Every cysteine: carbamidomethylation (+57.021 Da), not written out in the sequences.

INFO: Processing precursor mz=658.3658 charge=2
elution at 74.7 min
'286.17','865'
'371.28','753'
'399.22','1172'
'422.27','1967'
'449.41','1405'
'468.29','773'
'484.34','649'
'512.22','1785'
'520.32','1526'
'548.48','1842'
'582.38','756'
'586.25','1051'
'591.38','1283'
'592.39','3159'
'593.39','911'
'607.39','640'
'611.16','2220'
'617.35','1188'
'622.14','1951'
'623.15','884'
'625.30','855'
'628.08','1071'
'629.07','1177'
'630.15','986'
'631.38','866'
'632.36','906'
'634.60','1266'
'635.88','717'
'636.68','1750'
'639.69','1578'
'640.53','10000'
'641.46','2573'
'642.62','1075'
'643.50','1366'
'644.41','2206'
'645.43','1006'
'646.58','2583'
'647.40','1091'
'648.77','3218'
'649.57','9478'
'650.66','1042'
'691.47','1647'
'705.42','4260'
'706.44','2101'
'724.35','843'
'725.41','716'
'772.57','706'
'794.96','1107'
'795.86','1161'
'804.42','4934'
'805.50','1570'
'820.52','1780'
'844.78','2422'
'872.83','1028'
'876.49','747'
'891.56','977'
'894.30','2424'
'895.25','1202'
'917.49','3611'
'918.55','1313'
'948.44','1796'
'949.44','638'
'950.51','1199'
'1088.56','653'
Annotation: 449.41 (y5); 520.32 (y6 +A); 591.38 (y7 +A); 705.42 (y8 +N); 804.42 (y9 +V); 917.49 (y10 +L); 286.17 (b3 +IGD); 399.22 (b4 +I); 512.22 (b5 +L); 950.51 (b10-18); 371.28 (a4); 484.34 (a5); 649.57 (p-18^2+); 706.44 (y8 M+1); 805.50 (y9 M+1); 918.55 (y10 M+1)
Sequence: IGDILVNAATGSGK (prob. 99%)
Elemental formula: C56H98N16O20; Explained intensity: 34%; Bond coverage: 7 of 13; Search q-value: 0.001; Protein's organism: Saccharomyces cerevisiae; Neutral mass: 1314.717 Da

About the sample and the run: Sample organism: Saccharomyces cerevisiae. The sample: run type: fraction series; material: mother cells; time: one synchronized cell cycle from virgin G1 cells; fraction: 12. Proteins were digested with trypsin. MS/MS acquired on LTQ Orbitrap. MS2 resolution: low (0.5 m/z tolerance).